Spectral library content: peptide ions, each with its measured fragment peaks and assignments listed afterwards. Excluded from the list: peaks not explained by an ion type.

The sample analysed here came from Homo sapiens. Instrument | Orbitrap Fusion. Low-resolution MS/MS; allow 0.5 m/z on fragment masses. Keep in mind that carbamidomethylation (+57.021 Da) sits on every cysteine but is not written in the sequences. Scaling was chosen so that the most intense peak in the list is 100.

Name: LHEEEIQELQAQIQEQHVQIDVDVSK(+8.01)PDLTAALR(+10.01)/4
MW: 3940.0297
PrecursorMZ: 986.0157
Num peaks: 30
185.1 10 y1+
251.1 46 b2+
380.2 19 b3+
502.0 10 y9++
509.3 10 b4+
638.3 21 b5+
654.4 20 y6+
751.4 18 b6+
752.3 11 b6+ 13C
866.5 100 y8+
867.5 45 y8+ 13C
879.5 15 b7+
910.0 13 b15++
1002.5 9 y9+
1008.5 24 b8+
1009.4 13 b8+ 13C
1062.3 10 y19++
1064.5 9 y28+++
1089.6 23 y10+
1090.6 11 y10+ 13C
1121.6 18 b9+
1122.5 9 b9+ 13C
1126.7 14 y20++
1190.8 19 y21++
1249.5 9 b10+
1303.6 16 y12+ or b11-NH3+
1320.7 11 b11+
1321.6 9 b11+ 13C
1346.9 21 y24++
1402.8 17 y13+
Estimated probability: 0.99